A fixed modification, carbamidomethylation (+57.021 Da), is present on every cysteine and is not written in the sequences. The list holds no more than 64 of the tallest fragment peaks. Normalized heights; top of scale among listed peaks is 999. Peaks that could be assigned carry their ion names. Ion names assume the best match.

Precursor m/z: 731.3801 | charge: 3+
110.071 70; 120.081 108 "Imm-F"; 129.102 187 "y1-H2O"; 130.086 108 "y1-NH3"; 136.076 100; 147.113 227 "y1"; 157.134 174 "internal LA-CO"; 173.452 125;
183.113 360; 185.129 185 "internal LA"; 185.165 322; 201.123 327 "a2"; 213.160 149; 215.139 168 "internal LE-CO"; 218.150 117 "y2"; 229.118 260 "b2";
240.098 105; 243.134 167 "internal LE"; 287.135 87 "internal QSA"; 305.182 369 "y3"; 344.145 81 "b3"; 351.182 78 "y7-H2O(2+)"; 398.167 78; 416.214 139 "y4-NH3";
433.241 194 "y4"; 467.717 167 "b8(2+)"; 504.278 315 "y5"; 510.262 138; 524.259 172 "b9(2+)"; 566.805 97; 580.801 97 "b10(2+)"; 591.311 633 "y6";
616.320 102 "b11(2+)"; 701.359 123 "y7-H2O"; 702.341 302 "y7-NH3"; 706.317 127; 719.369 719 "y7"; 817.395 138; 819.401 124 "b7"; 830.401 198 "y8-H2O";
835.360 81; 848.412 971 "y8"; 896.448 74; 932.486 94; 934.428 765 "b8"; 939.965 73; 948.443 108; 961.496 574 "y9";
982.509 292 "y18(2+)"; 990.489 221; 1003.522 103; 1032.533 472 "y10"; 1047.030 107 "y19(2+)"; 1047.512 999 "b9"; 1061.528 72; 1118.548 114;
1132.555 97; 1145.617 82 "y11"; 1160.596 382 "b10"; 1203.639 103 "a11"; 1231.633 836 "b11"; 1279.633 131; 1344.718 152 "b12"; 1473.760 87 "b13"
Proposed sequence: VEDATRFDILALEQSAQSAK
Estimated confidence: very high, 99%
Molecular formula: C94H154N26O34
Theoretical neutral mass: 2191.1121 Da
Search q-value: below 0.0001
Protein's organism: Sulfurospirillum multivorans
Order not shown by the fragments: A4-F7

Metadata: Species in the dataset: Sulfurospirillum multivorans and Sulfurospirillum cavolei NBRC 109482. Cells lysed by bead mill; crude extract run briefly into SDS gel, band excised, reduced, alkylated, trypsin digested, ZipTip desalted; nano-LC C18 90 min gradient, Orbitrap Fusion DDA with HCD. Proteins were digested with trypsin. The instrument in this experiment was Orbitrap Fusion; ions were fragmented by HCD.